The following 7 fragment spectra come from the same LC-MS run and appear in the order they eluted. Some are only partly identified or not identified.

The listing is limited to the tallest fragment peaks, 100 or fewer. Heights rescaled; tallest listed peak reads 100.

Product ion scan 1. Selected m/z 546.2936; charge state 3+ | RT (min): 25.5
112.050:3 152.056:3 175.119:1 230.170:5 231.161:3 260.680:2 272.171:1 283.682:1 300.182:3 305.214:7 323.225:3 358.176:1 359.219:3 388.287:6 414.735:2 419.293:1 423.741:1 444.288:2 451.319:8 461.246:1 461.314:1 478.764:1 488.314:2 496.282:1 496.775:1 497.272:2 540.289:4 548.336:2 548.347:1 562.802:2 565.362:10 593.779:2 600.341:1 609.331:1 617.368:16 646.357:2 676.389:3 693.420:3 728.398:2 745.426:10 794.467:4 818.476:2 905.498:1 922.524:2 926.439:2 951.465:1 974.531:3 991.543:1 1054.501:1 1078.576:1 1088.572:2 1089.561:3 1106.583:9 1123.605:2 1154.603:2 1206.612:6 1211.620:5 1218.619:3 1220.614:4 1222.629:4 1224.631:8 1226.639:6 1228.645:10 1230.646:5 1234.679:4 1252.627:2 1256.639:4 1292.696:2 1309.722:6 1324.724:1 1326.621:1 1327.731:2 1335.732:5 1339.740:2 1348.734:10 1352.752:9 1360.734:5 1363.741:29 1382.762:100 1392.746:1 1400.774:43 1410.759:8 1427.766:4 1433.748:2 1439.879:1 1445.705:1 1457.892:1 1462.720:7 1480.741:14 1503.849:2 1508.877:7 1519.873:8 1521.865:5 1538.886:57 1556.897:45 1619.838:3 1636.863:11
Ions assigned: 451.319 = y1 +K(+304.21), 565.362 = y2 +N, 693.420 = y3 +Q, 794.467 = y4 +T, 922.524 = y5 +Q, 461.314 = b1 +(+304.21)-R, 231.161 = b1²⁺, 548.347 = b2 +S, 358.176 = b3²⁺ +S(+79.97), 593.779 = b7²⁺, 548.336 = y2-NH3, 676.389 = y3-NH3, 905.498 = y5-NH3, 991.543 = y6-H3PO4, 496.282 = y6-H3PO4²⁺, 1078.576 = y7-H3PO4, 617.368 = b3-H3PO4, 745.426 = b4-H3PO4, 926.439 = b5-H2O, 423.741 = b5-H3PO4²⁺, 974.531 = b6-H3PO4, 1054.501 = b6-H2O, 1088.572 = b7-H3PO4, 540.289 = parent-H2O³⁺, 1636.863 = parent, 305.214 = whole tag
First choice: (+304.21)-RSS(+79.97)QTQNK(+304.21) [90%]
Modifications: a TMTpro tag on the N-terminus, phosphorylation on S3 and a TMTpro tag on K8
Elemental formula: C52[13C]14H116N17[15N]4O24P
Error: -0.1 ppm
Explained intensity: 17%
Backbone bonds with an ion: 7 of 7

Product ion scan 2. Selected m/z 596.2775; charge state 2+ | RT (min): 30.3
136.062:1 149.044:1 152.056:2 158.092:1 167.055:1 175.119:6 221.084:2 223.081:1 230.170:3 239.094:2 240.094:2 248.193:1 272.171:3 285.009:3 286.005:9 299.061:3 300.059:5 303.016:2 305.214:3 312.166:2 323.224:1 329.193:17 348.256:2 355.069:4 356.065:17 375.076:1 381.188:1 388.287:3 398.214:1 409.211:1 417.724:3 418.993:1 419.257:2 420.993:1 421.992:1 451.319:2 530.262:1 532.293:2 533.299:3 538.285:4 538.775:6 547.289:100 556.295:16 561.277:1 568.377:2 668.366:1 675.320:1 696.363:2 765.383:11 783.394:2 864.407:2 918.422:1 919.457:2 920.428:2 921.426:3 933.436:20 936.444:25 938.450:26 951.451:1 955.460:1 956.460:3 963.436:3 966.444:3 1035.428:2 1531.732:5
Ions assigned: 175.119 = y1 +R, 329.193 = y3 +PG, 419.257 = b1 +(+304.21)-N, 533.299 = b2 +N, 696.363 = b3 +Y, 158.092 = y1-NH3, 312.166 = y3-NH3, 398.214 = y4-H3PO4, 561.277 = y5-H3PO4, 675.320 = y6-H3PO4, 765.383 = b4-H3PO4, 919.457 = b6-H3PO4, 668.366 = a3, 547.289 = parent-H3PO4²⁺, 305.214 = whole tag
First choice: (+304.21)-NNYS(+79.97)PGR [99%]
Modifications: a TMTpro tag on the N-terminus and phosphorylation on S4
Elemental formula: C41[13C]7H76N13[15N]2O18P
Error: -0.1 ppm
Explained intensity: 42%
Backbone bonds with an ion: 5 of 6

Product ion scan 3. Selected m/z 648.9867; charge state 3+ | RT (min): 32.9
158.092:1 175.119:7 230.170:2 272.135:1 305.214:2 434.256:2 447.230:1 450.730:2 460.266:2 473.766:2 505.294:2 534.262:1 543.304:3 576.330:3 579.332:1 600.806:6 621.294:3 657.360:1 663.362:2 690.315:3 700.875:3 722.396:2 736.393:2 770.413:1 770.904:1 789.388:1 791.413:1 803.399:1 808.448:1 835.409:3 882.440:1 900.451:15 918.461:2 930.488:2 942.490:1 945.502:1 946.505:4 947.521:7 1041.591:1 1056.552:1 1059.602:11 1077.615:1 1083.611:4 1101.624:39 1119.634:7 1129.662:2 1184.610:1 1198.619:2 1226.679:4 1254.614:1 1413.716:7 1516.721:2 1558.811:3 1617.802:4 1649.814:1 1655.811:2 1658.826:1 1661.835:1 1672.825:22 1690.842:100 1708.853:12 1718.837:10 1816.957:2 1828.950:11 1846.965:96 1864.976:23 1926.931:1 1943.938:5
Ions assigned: 175.119 = y1 +R, 447.230 = y4 +ASN, 534.262 = y5 +S, 621.294 = y6 +S, 434.256 = b1 +(+304.21)-E, 505.294 = b2 +A, 576.330 = b3 +A, 663.362 = b4 +S, 791.413 = b5 +Q, 947.521 = b6 +R, 579.332 = b8²⁺ +PL, 158.092 = y1-NH3, 272.135 = y2-NH3, 690.315 = y7-H3PO4, 803.399 = y8-H3PO4, 900.451 = y9-H3PO4, 450.730 = y9-H3PO4²⁺, 1056.552 = y10-H3PO4, 1184.610 = y11-H3PO4, 1413.716 = y14-H3PO4, 930.488 = b6-NH3, 1226.679 = b9-H3PO4, 657.360 = b10-H3PO4²⁺, 700.875 = b11-H3PO4²⁺, 736.393 = b12-H3PO4²⁺, 1558.811 = b13-H3PO4, 305.214 = whole tag
First choice: (+304.21)-EAASQRPLS(+79.97)SSASNR [95%]
Modifications: a TMTpro tag on the N-terminus and phosphorylation on S9
Elemental formula: C69[13C]7H131N24[15N]2O31P
Error: -0.2 ppm
Explained intensity: 17%
Backbone bonds with an ion: 11 of 14

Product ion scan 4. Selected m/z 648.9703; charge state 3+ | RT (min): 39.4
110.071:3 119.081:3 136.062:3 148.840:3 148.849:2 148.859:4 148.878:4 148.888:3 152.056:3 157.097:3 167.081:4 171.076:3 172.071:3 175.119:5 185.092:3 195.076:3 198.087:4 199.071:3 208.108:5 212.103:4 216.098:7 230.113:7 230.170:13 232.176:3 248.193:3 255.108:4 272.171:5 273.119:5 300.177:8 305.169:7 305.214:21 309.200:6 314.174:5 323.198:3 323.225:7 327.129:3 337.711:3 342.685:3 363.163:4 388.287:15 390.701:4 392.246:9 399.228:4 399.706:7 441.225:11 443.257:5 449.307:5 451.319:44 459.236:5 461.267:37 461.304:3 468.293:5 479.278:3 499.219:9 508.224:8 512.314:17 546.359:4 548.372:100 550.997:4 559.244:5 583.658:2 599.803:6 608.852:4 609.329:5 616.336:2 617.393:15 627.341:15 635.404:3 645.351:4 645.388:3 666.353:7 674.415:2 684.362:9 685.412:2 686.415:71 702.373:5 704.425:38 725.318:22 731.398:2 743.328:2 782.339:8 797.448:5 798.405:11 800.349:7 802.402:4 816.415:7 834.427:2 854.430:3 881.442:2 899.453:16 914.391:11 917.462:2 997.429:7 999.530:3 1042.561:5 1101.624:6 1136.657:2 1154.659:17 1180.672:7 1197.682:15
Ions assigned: 451.319 = y1 +K(+304.21), 548.372 = y2 +P, 802.402 = y4 +SS(+79.97), 392.246 = b1 +(+304.21)-S, 559.244 = b2 +S(+79.97), 743.328 = b4 +PS, 800.349 = b5 +G, 914.391 = b6 +N, 617.393 = y3-H3PO4, 309.200 = y3-H3PO4²⁺, 704.425 = y4-H3PO4, 461.267 = b2-H3PO4, 645.351 = b4-H3PO4, 725.318 = b4-H2O, 702.373 = b5-H3PO4, 782.339 = b5-H2O, 816.415 = b6-H3PO4, 917.462 = b7-H3PO4, 997.429 = b7-H2O, 255.108 = internal GNT-H2O, 273.119 = internal GNT, 305.214 = whole tag
First choice: (+304.21)-SS(+79.97)PSGNTQSS(+79.97)PK(+304.21) [90%]; alternatively (+304.21)-SS(+79.97)PSGNTQS(+79.97)SPK(+304.21) [5%]
Positional isomers that this scan does not fully resolve.
Modifications: a TMTpro tag on the N-terminus, phosphorylation on S2, phosphorylation on S10 and a TMTpro tag on K12
Elemental formula: C62[13C]14H129N17[15N]4O33P2
Error: +0.1 ppm
Explained intensity: 43%
Backbone bonds with an ion: 8 of 11

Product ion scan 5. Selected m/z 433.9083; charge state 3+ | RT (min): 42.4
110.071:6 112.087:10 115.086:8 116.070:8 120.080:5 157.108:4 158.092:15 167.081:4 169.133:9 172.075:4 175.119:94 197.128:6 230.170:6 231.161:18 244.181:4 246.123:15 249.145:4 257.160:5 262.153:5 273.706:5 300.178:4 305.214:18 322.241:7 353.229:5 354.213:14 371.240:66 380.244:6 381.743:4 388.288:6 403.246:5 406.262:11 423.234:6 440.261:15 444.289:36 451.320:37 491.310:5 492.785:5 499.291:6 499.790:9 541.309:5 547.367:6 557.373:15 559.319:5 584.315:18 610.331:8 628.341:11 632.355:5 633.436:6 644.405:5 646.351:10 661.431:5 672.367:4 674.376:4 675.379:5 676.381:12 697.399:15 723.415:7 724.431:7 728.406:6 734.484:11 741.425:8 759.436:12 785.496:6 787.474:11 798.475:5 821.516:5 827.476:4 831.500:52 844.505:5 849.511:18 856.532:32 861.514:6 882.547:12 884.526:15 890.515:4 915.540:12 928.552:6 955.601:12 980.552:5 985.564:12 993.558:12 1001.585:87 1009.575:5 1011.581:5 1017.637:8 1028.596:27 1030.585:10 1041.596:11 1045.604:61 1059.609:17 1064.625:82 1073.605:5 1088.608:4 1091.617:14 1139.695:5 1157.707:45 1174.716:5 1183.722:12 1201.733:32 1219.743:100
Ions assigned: 175.119 = y1 +R, 371.240 = y3 +PV, 231.161 = b1²⁺ +(+304.21)-R, 661.431 = b3 +LS, 381.743 = b4²⁺ +T, 157.108 = y1-H2O, 158.092 = y1-NH3, 257.160 = y2-NH3, 353.229 = y3-H2O, 354.213 = y3-NH3, 440.261 = y4-H3PO4, 541.309 = y5-H3PO4, 628.341 = y6-H3PO4, 741.425 = y7-H3PO4, 557.373 = b2-NH3, 644.405 = b3-NH3, 831.500 = b5-H3PO4, 928.552 = b6-H3PO4, 633.436 = a3, 112.087 = R-NH3 immonium, 305.214 = whole tag
First choice: (+304.21)-RLSTS(+79.97)PVR [99%]
Modifications: a TMTpro tag on the N-terminus and phosphorylation on S5
Elemental formula: C46[13C]7H96N15[15N]2O18P
Error: -0.1 ppm
Explained intensity: 26%
Backbone bonds with an ion: 5 of 7

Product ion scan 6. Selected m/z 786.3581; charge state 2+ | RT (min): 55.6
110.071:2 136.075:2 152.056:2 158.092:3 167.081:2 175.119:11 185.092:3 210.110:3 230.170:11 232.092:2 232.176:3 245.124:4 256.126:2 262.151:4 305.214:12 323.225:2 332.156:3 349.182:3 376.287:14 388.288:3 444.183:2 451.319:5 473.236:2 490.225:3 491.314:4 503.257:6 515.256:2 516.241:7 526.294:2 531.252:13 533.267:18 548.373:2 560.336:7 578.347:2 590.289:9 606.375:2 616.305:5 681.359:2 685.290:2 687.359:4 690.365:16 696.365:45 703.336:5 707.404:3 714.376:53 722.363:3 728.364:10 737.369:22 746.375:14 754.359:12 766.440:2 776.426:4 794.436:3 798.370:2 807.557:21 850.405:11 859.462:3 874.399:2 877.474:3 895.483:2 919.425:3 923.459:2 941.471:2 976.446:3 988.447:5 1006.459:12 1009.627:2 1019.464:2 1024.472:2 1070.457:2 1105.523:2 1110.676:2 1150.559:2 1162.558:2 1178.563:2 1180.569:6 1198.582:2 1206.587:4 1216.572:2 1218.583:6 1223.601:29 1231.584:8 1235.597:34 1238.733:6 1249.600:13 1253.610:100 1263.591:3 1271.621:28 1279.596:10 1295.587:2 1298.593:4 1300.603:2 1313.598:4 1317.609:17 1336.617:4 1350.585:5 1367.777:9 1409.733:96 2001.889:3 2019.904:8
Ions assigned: 175.119 = y1 +R, 262.151 = y2 +S, 349.182 = y3 +S, 533.267 = y5 +PS, 491.314 = b2 +(+304.21)-VS, 158.092 = y1-NH3, 245.124 = y2-NH3, 332.156 = y3-NH3, 515.256 = y5-H2O, 516.241 = y5-NH3, 616.305 = y6-CH4SO, 703.336 = y7-CH4SO, 850.405 = y8-CH4SO, 1070.457 = y10-H3PO4, 560.336 = b3-H3PO4, 707.404 = b4-H3PO4, 794.436 = b5-H3PO4, 874.399 = b5-H2O, 941.471 = b6-H3PO4, 376.287 = a1, 737.369 = parent-H3PO4²⁺, 754.359 = parent-CH4SO²⁺, 305.214 = whole tag
First choice: (+304.21)-VSS(+79.97)FSM(+15.99)PSSSR [45%]; alternatively (+304.21)-VSSFS(+79.97)M(+15.99)PSSSR [40%]
Positional isomers that this scan does not fully resolve.

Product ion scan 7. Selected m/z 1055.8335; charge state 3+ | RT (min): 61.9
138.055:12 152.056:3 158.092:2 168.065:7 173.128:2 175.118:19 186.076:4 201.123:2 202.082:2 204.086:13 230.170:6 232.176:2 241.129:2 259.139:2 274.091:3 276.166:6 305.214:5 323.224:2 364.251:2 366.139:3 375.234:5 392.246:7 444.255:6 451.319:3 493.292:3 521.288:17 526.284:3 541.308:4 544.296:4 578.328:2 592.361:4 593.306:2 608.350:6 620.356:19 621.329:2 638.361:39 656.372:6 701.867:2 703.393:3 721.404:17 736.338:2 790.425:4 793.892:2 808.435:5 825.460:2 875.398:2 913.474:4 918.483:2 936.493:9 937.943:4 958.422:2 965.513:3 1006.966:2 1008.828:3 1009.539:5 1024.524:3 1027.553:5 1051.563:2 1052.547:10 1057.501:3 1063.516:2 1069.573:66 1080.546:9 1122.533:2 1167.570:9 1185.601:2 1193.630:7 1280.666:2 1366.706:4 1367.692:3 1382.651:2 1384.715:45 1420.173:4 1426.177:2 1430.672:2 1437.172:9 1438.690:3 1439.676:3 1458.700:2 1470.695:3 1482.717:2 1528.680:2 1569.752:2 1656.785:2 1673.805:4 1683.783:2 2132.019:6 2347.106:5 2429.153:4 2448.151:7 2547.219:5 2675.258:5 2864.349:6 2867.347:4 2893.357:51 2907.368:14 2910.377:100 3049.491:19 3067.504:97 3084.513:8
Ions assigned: 175.118 = y1 +R, 276.166 = y2 +T, 375.234 = y3 +V, 736.338 = y6 +PPS(+79.97), 392.246 = b1 +(+304.21)-S, 521.288 = b2 +E, 620.356 = b3 +V, 721.404 = b4 +T, 808.435 = b5 +S, 936.493 = b6 +Q, 1080.546 = b8 +SG, 1193.630 = b9 +L, 1280.666 = b10 +S, 1683.783 = b14, 158.092 = y1-NH3, 259.139 = y2-NH3, 444.255 = y4-H3PO4, 541.308 = y5-H3PO4, 638.361 = y6-H3PO4, 1069.573 = y10-H3PO4, 1384.715 = y13-H3PO4, 793.892 = y15-H3PO4²⁺, 1673.805 = y16-H3PO4, 937.943 = y18-H3PO4²⁺, 2132.019 = y21-H3PO4, 2347.106 = y23-H3PO4, 2448.151 = y24-H3PO4, 2547.219 = y25-H3PO4, 703.393 = b4-H2O, 790.425 = b5-H2O, 918.483 = b6-H2O, 1063.516 = b8-NH3, 364.251 = a1, 493.292 = a2, 592.361 = a3, 1052.547 = a8, 173.128 = internal VT-CO, 201.123 = internal VT, 202.082 = internal SN, 305.214 = whole tag
First choice: (+304.21)-SEVTSQSGLSNSSDSLDSSTRPPS(+79.97)VTR [99%]
Modifications: a TMTpro tag on the N-terminus and phosphorylation on S24
Elemental formula: C118[13C]7H211N36[15N]2O55P
Error: -0.3 ppm
Explained intensity: 43%
Backbone bonds with an ion: 14 of 26

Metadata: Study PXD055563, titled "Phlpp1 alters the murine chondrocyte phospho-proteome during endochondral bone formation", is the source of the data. Species: Mus musculus. Experimental condition: material: chondrocytes; extract: phosphopeptide enriched (Fe-NTA); fraction: 11. The protease here was trypsin. Acquisition was done on Orbitrap Fusion Lumos.